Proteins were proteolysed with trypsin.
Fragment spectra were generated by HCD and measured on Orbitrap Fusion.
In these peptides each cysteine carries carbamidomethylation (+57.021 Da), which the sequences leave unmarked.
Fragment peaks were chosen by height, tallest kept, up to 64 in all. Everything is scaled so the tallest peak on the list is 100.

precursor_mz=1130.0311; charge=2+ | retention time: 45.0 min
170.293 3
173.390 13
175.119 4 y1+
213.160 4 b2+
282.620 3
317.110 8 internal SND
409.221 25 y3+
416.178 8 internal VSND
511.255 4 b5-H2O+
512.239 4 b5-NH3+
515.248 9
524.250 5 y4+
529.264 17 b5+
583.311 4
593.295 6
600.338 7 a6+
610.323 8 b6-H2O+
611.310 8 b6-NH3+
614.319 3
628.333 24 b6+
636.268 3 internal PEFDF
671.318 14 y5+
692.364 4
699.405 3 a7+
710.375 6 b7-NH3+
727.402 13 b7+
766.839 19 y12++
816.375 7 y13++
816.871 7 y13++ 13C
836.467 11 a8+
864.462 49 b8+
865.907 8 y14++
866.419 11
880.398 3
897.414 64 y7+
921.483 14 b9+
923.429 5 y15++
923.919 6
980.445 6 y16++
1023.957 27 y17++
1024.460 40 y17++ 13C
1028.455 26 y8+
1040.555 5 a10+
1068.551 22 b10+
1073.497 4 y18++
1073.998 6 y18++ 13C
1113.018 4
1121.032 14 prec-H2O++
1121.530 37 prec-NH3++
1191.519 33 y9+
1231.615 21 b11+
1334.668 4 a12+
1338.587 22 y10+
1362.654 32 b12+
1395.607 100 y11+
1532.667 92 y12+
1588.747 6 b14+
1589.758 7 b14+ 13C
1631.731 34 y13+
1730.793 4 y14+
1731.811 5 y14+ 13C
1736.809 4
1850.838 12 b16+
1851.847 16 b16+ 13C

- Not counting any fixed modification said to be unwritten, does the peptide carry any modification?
  No reportable modification.

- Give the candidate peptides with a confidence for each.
  LVSNDVVHGFYMPEFDFSR (prob. 0.99)